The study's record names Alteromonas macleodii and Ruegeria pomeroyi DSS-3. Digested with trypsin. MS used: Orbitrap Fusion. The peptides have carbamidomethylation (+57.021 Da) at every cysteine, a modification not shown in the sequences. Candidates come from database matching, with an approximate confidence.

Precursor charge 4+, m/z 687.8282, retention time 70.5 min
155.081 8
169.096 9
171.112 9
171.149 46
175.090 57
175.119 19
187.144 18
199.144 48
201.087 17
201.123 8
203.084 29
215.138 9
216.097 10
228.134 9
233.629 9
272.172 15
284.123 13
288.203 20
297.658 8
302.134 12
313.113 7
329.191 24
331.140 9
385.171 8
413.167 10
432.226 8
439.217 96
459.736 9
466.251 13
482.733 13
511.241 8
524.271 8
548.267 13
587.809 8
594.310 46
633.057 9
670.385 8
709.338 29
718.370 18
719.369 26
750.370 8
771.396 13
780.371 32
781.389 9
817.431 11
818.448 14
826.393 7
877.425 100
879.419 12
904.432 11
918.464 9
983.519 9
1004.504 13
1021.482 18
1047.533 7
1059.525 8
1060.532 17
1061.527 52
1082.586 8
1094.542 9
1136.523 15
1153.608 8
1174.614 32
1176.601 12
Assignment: AMQSDVVLRPDTVAEDGSPADGAHGPR (firm)
Mods: none; Chemical formula: C113H182N36O42S; Theoretical neutral mass: 2747.2933 Da; Intensity explained: 60%; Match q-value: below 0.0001; Protein: Carbon monoxide dehydrogenase large chain (coxL-2, Q5LQT9); Location: 149-175
Ion assignments:
y1+: 175.12
y2+: 272.17
y3+: 329.19
y4+: 466.25
y4++: 233.63
y6+: 594.31
y6++: 297.66
y7+: 709.34
y8+: 780.37
y9+: 877.43
y9++: 439.22
y10++: 482.73
y11+: 1021.48
y11++: 511.24
b2+: 203.08
b3+: 331.14
a2+: 175.09
GP internal: 155.08
PA internal: 169.10
VA internal: 171.11
VV-CO internal: 171.15
VV internal: 199.14
AE internal: 201.09
TV internal: 201.12
QS internal: 216.10
PAD internal: 284.12
SDV internal: 302.13